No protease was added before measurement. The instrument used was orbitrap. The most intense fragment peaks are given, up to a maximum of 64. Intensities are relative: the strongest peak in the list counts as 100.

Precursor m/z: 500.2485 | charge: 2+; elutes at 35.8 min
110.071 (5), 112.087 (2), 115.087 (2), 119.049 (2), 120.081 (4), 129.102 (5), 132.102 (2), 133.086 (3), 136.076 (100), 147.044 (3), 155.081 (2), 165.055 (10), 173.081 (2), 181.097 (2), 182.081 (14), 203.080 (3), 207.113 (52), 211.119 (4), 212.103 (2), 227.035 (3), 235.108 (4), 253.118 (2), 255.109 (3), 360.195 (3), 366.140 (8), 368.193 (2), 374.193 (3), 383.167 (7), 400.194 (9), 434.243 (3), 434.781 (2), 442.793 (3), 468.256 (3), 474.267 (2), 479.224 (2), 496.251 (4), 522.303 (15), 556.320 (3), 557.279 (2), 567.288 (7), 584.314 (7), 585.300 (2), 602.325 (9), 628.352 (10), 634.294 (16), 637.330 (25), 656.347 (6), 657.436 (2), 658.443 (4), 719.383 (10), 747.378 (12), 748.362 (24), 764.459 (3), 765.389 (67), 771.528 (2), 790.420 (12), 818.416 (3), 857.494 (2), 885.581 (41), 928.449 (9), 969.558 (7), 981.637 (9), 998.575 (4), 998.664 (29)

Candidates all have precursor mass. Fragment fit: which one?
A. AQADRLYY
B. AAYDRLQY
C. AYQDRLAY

Final answer: C, AYQDRLAY. The number of matched b and y ions is 3 for A, 3 for B and 11 for C.

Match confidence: confident
Fragment annotation: R-NH3 immonium = 112.087, Y immonium = 136.076, y1 = 182.081, a2 = 207.113, b2 = 235.108, y2 = 253.118, b6++ = 374.193, int QDR = 400.194, y4 = 522.303, b5 = 634.294, y5 = 637.330, a6 = 719.383, b6 = 747.378, y6-NH3 = 748.362, y6 = 765.389, a7 = 790.420, b7 = 818.416, y7 = 928.449